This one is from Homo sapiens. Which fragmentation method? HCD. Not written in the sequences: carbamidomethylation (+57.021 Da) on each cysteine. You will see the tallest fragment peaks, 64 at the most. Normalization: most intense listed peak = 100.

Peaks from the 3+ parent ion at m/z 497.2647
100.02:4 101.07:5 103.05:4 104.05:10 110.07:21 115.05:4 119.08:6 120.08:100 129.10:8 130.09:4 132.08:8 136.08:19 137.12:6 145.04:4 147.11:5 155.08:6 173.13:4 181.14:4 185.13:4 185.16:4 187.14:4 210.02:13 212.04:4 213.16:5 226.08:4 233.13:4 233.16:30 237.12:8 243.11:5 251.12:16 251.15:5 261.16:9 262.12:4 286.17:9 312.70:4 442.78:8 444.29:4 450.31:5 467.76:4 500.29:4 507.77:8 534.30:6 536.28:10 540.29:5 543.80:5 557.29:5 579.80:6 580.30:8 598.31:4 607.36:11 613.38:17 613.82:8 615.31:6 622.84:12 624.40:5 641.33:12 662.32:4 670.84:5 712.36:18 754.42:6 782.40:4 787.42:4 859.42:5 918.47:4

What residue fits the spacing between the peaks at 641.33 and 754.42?
The match is leucine or isoleucine (L/I): gap 113.09, residue mass 113.08.

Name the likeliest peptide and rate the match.
FLASGPYLTHQQK - very strong, 99%

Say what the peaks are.
| m/z | ion |
|---|---|
| 147.11 | y1 |
| 540.29 | y4 |
| 641.33 | y5 |
| 754.42 | y6 |
| 507.77 | y8^2 |
| 536.28 | y9^2 |
| 579.80 | y10^2 |
| 615.31 | y11^2 |
| 261.16 | b2 |
| 129.10 | y1-H2O |
| 130.09 | y1-NH3 |
| 233.16 | a2 |
| 155.08 | int GP |
| 185.13 | int LA |
| 101.07 | imm(Q) |
| 110.07 | imm(H) |
| 120.08 | imm(F) |
| 136.08 | imm(Y) |
| 580.30 | y10^2 13C |

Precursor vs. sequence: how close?
That is an error of -0.2 ppm, since the calculated m/z is 497.2648.

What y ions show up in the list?
y1, y4, y5, y6, y8, y9, y10 and y11.

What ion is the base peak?
Peak at m/z 120.08, assigned imm(F): the immonium ion of phenylalanine.